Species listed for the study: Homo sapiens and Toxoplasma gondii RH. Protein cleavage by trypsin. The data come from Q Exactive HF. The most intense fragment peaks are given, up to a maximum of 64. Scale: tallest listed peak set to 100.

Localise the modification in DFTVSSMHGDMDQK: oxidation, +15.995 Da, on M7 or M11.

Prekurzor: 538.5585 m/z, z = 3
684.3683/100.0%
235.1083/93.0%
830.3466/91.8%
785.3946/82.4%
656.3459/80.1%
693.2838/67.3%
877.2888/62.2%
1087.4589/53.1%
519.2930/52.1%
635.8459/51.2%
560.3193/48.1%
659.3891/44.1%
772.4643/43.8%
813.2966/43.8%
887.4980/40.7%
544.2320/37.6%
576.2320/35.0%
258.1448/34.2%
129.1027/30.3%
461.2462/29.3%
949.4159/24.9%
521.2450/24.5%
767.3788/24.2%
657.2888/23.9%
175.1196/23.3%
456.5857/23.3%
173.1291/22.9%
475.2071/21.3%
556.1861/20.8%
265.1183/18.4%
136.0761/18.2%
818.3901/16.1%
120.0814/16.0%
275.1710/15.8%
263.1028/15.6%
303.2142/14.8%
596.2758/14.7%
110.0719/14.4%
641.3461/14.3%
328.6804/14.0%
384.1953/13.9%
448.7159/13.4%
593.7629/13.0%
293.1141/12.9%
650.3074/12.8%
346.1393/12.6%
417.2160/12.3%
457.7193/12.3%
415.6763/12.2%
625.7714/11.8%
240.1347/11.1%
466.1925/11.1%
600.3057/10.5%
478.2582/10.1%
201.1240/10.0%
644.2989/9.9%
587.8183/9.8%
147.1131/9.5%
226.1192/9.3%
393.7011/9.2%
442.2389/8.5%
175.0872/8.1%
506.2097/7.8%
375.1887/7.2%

Putting the modification on M7 matches y4 at 521.2450, y6 at 693.2838 and y7 at 830.3466; putting it on M11 does not. So it is M7: DFTVSSM(ox)HGDMDQK.

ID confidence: confident
What each peak is:
110.0719,immonium H
120.0814,immonium F
129.1027,y1-H2O
147.1131,y1
235.1083,a2
258.1448,y2-NH3
263.1028,b2
275.1710,y2
346.1393,b3-H2O
375.1887,int. TVSS
415.6763,y7++
521.2450,y4
576.2320,y10++
593.7629,y11-CH4SO++
625.7714,y11++
693.2838,y6
830.3466,y7